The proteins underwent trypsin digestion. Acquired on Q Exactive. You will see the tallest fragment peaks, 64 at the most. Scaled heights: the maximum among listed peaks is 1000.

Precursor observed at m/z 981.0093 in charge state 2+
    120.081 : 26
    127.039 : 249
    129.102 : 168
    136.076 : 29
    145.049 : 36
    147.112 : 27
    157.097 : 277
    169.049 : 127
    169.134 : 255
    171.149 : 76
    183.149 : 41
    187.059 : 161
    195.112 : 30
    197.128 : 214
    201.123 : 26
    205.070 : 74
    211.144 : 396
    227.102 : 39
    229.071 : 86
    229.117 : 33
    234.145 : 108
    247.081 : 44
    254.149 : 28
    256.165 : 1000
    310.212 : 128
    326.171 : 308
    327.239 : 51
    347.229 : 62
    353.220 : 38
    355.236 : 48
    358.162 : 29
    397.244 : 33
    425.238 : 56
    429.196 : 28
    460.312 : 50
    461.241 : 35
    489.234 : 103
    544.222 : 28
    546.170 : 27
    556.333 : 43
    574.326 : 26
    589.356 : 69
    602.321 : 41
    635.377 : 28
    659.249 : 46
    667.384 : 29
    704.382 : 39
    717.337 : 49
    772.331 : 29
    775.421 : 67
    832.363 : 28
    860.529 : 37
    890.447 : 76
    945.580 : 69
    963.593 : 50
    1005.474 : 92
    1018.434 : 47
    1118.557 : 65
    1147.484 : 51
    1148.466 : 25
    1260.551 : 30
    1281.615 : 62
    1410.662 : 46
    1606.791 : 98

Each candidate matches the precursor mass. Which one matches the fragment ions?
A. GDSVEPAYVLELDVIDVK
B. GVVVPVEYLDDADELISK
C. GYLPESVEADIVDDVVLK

Best fit: B
b and y ion matches: 1 for A, 16 for B and 1 for C.

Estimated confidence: 99%
Peaks accounted for: a2 129.102 | Y immonium 136.076 | y1 147.112 | b2 157.097 | internal-VP-CO 169.134 | internal-VP 197.128 | internal-IS 201.123 | internal-VE 229.117 | y2 234.145 | b3 256.165 | internal-PVE 326.171 | a4 327.239 | y3 347.229 | b4 355.236 | internal-DEL 358.162 | internal-VPVE 425.238 | internal-ADEL 429.196 | y4 460.312 | internal-PVEY 489.234 | y5 589.356 | internal-PVEYL 602.321 | y6 704.382 | y7 775.421 | y8 890.447 | y9 1005.474 | y10 1118.557 | y11 1281.615 | y12 1410.662 | y14 1606.791